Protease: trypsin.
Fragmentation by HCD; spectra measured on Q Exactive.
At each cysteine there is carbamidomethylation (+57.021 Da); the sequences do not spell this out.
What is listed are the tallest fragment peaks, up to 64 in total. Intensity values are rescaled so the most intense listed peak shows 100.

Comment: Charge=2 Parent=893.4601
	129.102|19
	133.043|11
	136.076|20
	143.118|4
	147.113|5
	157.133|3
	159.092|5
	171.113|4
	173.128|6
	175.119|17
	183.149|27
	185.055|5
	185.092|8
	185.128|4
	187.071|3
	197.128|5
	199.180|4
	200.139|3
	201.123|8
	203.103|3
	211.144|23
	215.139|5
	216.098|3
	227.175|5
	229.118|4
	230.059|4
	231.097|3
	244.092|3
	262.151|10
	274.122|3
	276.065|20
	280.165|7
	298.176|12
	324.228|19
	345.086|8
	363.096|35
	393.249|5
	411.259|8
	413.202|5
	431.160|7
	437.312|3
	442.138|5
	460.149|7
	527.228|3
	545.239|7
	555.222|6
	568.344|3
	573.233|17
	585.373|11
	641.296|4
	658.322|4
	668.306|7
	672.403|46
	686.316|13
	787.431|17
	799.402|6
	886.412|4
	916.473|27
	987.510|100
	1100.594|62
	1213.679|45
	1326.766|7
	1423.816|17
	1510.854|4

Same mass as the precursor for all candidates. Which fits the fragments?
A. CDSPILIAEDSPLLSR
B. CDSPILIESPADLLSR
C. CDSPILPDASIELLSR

Option A, CDSPILIAEDSPLLSR.

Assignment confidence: secure, 99%
Peak assignments: a1 at 133.043; int IA-CO at 157.133; int LS-CO at 173.128; y1 at 175.119; int PI-CO at 183.149; int SP at 185.092; int IA at 185.128; int IL-CO at 199.180; int LS at 201.123; int PI at 211.144; int IL at 227.175; y2 at 262.151; b2 at 276.065; int SPI-H2O at 280.165; int SPI at 298.176; int PIL at 324.228; b3-H2O at 345.086; b3 at 363.096; int SPIL at 411.259; int DSPI at 413.202; int PILI at 437.312; b4-H2O at 442.138; b4 at 460.149; a5 at 545.239; b5-H2O at 555.222; y5-NH3 at 568.344; b5 at 573.233; y5 at 585.373; a6 at 658.322; b6-H2O at 668.306; y6 at 672.403; b6 at 686.316; y7 at 787.431; b7 at 799.402; y8 at 916.473; y9 at 987.510; y10 at 1100.594; y11 at 1213.679; y12 at 1326.766; y13 at 1423.816; y14 at 1510.854